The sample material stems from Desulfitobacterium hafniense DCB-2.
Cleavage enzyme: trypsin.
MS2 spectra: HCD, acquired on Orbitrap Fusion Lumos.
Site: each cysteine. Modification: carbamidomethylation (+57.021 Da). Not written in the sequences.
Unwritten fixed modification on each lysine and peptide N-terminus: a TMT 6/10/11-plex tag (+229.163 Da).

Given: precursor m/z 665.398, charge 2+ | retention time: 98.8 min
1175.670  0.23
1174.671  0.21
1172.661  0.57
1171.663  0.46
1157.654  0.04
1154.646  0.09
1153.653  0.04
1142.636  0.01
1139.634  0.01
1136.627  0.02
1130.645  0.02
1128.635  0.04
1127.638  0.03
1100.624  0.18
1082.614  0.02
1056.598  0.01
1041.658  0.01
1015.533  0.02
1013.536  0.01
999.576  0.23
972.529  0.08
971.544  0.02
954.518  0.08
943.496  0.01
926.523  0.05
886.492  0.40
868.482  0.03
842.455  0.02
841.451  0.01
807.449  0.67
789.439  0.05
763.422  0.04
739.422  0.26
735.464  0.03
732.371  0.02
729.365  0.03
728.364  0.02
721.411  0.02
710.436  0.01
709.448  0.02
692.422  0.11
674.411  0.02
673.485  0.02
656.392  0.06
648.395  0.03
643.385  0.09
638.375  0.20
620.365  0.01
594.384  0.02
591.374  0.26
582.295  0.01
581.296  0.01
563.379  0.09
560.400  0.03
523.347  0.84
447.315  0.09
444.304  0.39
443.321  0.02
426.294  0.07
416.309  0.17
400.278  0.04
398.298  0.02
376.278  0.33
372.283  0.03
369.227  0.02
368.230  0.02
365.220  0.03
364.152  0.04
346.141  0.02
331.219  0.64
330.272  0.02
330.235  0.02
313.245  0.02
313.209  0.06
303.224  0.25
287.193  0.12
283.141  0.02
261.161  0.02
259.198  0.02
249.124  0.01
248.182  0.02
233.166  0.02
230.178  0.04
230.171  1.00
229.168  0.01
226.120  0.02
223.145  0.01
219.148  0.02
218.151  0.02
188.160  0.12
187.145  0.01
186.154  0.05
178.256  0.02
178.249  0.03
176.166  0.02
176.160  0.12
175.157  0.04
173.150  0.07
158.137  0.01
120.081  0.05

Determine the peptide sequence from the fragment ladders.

The precursor sits at m/z 665.398 with charge 2+, so the neutral mass is 1328.781 Da.

y series read C-terminus first; origin at water plus a proton (19.018):
y1 376.278: +357.260 = K(+229.16)
y2 523.347: +147.069 = F
y3 638.375: +115.028 = D
y4 739.422: +101.047 = T
y5 886.492: +147.070 = F
y6 999.576: +113.084 = L/I
Last y ion to whole peptide (MH+): 330.21 = T with the terminal +229.16

b-ion series, N-terminus onward, starting at 1.007 (a proton):
b1 331.219: +330.212 = T with the terminal +229.16
b2 444.304: +113.085 = L/I
b3 591.374: +147.070 = F
b4 692.422: +101.048 = T
b5 807.449: +115.027 = D
b6 954.518: +147.069 = F
End of the b ladder to MH+ - H2O: 357.26 = K(+229.16)

The spectrum is assigned to TIFTDFK, calculated mass 1328.775 Da. Note that the steps do not separate L from I.

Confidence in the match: 0.99
Peak annotations:
mz,ion
120.08,F immonium
230.17,tag ion
233.17,internal IF-CO
249.12,internal FT
261.16,internal IF
303.22,a1
331.22,b1
346.14,internal FTD-H2O
364.15,internal FTD
376.28,y1
416.31,a2
426.29,b2-H2O
444.30,b2
523.35,y2
563.38,a3
591.37,b3
620.37,y3-H2O
638.38,y3
656.39,parent-H2O 2+
674.41,b4-H2O
692.42,b4
721.41,y4-H2O
739.42,y4
789.44,b5-H2O
807.45,b5
868.48,y5-H2O
886.49,y5
926.52,a6
954.52,b6
999.58,y6